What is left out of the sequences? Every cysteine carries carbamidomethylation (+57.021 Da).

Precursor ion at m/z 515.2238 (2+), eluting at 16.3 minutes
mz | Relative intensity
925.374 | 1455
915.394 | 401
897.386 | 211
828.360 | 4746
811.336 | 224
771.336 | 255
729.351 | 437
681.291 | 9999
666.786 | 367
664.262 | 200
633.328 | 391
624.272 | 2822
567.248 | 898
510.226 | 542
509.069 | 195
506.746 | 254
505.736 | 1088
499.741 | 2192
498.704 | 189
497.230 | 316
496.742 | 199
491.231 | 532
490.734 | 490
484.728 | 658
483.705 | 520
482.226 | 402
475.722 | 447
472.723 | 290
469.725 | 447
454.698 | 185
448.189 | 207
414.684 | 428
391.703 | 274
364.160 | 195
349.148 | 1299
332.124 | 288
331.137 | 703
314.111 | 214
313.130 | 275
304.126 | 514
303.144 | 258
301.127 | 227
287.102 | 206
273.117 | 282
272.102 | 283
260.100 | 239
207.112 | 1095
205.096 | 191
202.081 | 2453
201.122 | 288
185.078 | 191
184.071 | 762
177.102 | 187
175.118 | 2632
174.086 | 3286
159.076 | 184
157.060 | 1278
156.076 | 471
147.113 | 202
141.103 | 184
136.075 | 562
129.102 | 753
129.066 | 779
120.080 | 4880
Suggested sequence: NSFGGGGYDR
Assignment confidence: firm
PTMs: none
Precursor mass error: +1.8 ppm
Share of listed intensity explained: 67%
Source protein: Serrate RNA effector molecule homolog (srrt-1, Q966L5)
Observed mass: 1028.433 Da
Identified fragments:
y1+: 175.118
y4+: 510.226
y5+: 567.248
y6+: 624.272
y7+: 681.291
y8+: 828.360
y8++: 414.684
y9+: 915.394
b2+: 202.081
b3+: 349.148
y2-NH3+: 273.117
y6-NH3++: 304.126
y7-NH3+: 664.262
y8-NH3+: 811.336
y9-H2O+: 897.386
b2-H2O+: 184.071
b3-H2O+: 331.137
b3-NH3+: 332.124
a2+: 174.086
internal FG-CO: 177.102
internal FG: 205.096
Imm-F: 120.080
Imm-Y: 136.075

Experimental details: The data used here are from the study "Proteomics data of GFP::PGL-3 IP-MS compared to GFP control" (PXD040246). Taxonomy: Caenorhabditis elegans. Conditions of this sample: material: embryos; treatment: heat stress (26 °C); extract: GFP-Trap immunoprecipitation. Digested with trypsin. These are HCD spectra acquired on Orbitrap Exploris 480.